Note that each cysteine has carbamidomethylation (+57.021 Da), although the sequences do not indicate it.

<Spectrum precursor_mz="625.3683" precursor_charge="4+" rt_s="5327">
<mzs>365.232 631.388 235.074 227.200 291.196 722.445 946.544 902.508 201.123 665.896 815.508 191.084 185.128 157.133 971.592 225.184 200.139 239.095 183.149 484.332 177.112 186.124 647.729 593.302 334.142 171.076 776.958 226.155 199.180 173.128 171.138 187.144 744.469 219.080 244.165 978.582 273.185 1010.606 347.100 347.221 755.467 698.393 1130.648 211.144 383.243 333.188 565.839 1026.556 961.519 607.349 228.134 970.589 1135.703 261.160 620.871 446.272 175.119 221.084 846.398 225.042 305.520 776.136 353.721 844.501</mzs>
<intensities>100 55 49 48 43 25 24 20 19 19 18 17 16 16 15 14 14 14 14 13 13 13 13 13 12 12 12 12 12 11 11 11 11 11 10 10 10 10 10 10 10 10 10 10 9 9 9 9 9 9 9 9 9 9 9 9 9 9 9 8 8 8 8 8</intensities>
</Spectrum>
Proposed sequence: SM[Oxidation]VPKPKGTLISLALMAIGKLASR [confident]
Modified residues: oxidation on M2; Bonds covered: 13 of 23; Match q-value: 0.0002; Measured neutral mass: 2497.444 Da; Order taken from the database: S1-M2, P4-K5, P6-L10, S12-L13, A14-L15, G19-K20, A22-S23
What each peak is:
* 175.119 = y(1) +R
* 333.188 = y(3) +AS
* 446.272 = y(4) +L
* 631.388 = y(6) +GK
* 744.469 = y(7) +I
* 815.508 = y(8) +A
* 946.544 = y(9) +M
* 565.839 = y(11)++ +AL
* 665.896 = y(13)++ +SL
* 722.445 = y(14)++ +I
* 970.589 = y(19)++
* 755.467 = y(22)+++ +VPK
* 235.074 = b(2) +SM[Oxidation]
* 334.142 = b(3) +V
* 776.958 = b(15)++
* 171.076 = b(2)-CH4SO
* 620.871 = precursor-H2O++++

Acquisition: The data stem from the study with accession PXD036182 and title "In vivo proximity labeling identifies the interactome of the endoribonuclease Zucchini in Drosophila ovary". The sample analysed here came from Drosophila melanogaster. TurboID proximity labeling in Drosophila ovaries was used to map the proximal proteome of the piRNA biogenesis endoribonuclease Zucchini (Zuc). Biotinylated peptides from ovaries expressing Zuc-TurboID were compared with a control TurboID construct, here a nuclear export signal (NES) TurboID. The sample: material: ovary; genotype: transgenic Zucchini-TurboID; treatment: bait: Zucchini-TurboID; extract: streptavidin-enriched biotinylated peptides. enzyme=trypsin. Recorded with HCD fragmentation (instrument: Orbitrap Eclipse).